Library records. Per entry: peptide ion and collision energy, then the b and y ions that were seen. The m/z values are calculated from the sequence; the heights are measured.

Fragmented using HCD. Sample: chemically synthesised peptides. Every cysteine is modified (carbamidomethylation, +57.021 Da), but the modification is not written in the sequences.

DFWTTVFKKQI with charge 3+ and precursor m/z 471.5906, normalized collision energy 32
```
132.10 19 y(1)
260.16 9 y(2)
263.10 32 b(2)
332.21 9 y(5)(2+)
381.75 25 y(6)(2+)
388.26 40 y(3)
432.27 39 y(7)(2+)
482.79 100 y(8)(2+)
516.35 30 y(4)
575.83 96 y(9)(2+)
663.42 66 y(5)
762.49 32 y(6)
863.53 45 y(7)
964.58 23 y(8)
```

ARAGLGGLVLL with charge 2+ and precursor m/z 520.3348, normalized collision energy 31
```
132.10 7 y(1)
245.19 28 y(2)
292.17 1 b(7)(2+)
344.25 1 y(3)
348.71 7 b(8)(2+)
398.25 3 b(9)(2+)
469.29 1 b(5)
526.31 1 b(6)
583.33 11 b(7)
696.42 59 b(8)
795.48 100 b(9)
908.57 14 b(10)
```

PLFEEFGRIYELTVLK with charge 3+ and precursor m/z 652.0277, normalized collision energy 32
```
147.11 41 y(1)
211.14 51 b(2)
260.20 33 y(2)
358.21 9 b(3)
359.27 6 y(3)
460.31 4 y(4)
487.26 4 b(4)
545.29 6 b(9)(2+)
573.40 7 y(5)
669.89 9 y(11)(2+)
691.34 16 b(11)(2+)
702.44 4 y(6)
734.41 11 y(12)(2+)
747.89 7 b(12)(2+)
763.37 3 b(6)
798.41 5 b(13)(2+)
798.94 23 y(13)(2+)
872.47 100 y(14)(2+)
929.01 44 y(15)(2+)
1381.68 4 b(11)
```

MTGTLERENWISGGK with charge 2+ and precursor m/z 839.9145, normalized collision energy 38
```
147.11 35 y(1)
204.13 49 y(2)
233.10 18 b(2)
261.16 67 y(3)
348.19 100 y(4)
391.16 6 b(4)
461.27 19 y(5)
504.25 3 b(5)
647.35 4 y(6)
723.87 3 y(13)(2+)
761.39 5 y(7)
774.39 3 y(14)(2+)
789.39 7 b(7)
890.44 11 y(8)
918.43 10 b(8)
1032.48 46 b(9)
1046.54 6 y(9)
1175.58 9 y(10)
1218.56 30 b(10)
1288.66 6 y(11)
1331.64 10 b(11)
1418.67 2 b(12)
1446.73 9 y(13)
1475.69 3 b(13)
1532.72 3 b(14)
```

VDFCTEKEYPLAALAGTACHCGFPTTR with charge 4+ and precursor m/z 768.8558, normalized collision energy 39
```
175.12 45 y(1)
215.10 36 b(2)
276.17 12 y(2)
311.17 4 y(5)(2+)
362.17 15 b(3)
377.21 9 y(3)
474.27 100 y(4)
488.23 40 y(8)(2+)
505.22 7 b(8)(2+)
522.20 6 b(4)
568.24 22 y(9)(2+)
586.75 5 b(9)(2+)
603.76 13 y(10)(2+)
621.34 14 y(5)
623.25 3 b(5)
635.28 5 b(10)(2+)
654.28 13 y(11)(2+)
678.36 67 y(6)
682.80 32 y(12)(2+)
718.31 46 y(13)(2+)
752.29 6 b(6)
774.86 16 y(14)(2+)
810.37 10 y(15)(2+)
838.39 82 y(7)
845.89 6 y(16)(2+)
880.39 6 b(7)
975.45 44 y(8)
1009.43 32 b(8)
1135.48 26 y(9)
1172.49 25 b(9)
1206.51 17 y(10)
1307.56 6 y(11)
1364.58 23 y(12)
1435.62 21 y(13)
1548.70 4 y(14)
```

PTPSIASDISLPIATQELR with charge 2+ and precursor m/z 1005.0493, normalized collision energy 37
```
175.12 26 y(1)
199.11 23 b(2)
288.20 22 y(2)
296.16 9 b(3)
383.19 9 b(4)
417.25 4 y(3)
545.30 4 y(4)
646.35 8 y(5)
717.39 9 y(6)
830.47 6 y(7)
927.53 100 y(8)
1040.61 22 y(9)
1127.64 58 y(10)
1240.73 46 y(11)
1355.75 23 y(12)
1442.78 45 y(13)
1513.82 56 y(14)
1626.91 6 y(15)
1713.94 6 y(16)
1810.99 9 y(17)
```

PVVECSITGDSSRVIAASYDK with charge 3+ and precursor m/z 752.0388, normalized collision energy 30
```
147.11 23 y(1)
197.13 78 b(2)
262.14 14 y(2)
296.20 22 b(3)
425.24 11 b(4)
512.24 13 y(4)
583.27 9 y(5)
598.82 15 y(11)(2+)
654.31 14 y(6)
672.30 5 b(6)
684.84 8 y(13)(2+)
735.37 22 y(14)(2+)
767.39 5 y(7)
791.91 14 y(15)(2+)
800.90 6 b(15)(2+)
835.42 29 y(16)(2+)
836.42 7 b(16)(2+)
866.46 5 y(8)
915.44 49 y(17)(2+)
979.96 65 y(18)(2+)
1029.49 100 y(19)(2+)
1079.03 22 y(20)(2+)
1368.68 5 y(13)
1469.72 7 y(14)
```

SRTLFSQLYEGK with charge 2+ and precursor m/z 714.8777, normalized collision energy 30
```
147.11 24 y(1)
204.13 100 y(2)
244.14 6 b(2)
333.18 40 y(3)
345.19 2 b(3)
346.69 2 b(6)(2+)
410.72 6 b(7)(2+)
458.27 8 b(4)
467.26 13 b(8)(2+)
496.24 37 y(4)
548.79 4 b(9)(2+)
605.34 18 b(5)
609.32 11 y(5)
613.31 2 b(10)(2+)
641.82 1 b(11)(2+)
671.36 2 y(11)(2+)
692.37 11 b(6)
737.38 3 y(6)
820.43 48 b(7)
824.41 13 y(7)
933.52 70 b(8)
971.48 9 y(8)
1084.57 4 y(9)
1096.58 50 b(9)
1185.61 9 y(10)
1225.62 71 b(10)
1282.64 19 b(11)
```

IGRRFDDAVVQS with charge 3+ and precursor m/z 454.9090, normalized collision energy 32
```
106.05 16 y(1)
171.11 1 b(2)
234.11 2 y(2)
242.16 1 b(4)(2+)
315.70 1 b(5)(2+)
373.21 16 b(6)(2+)
430.72 81 b(7)(2+)
466.24 73 b(8)(2+)
515.78 100 b(9)(2+)
565.31 33 b(10)(2+)
629.34 9 b(11)(2+)
745.41 1 b(6)
860.44 1 b(7)
931.47 2 b(8)
1030.54 3 b(9)
```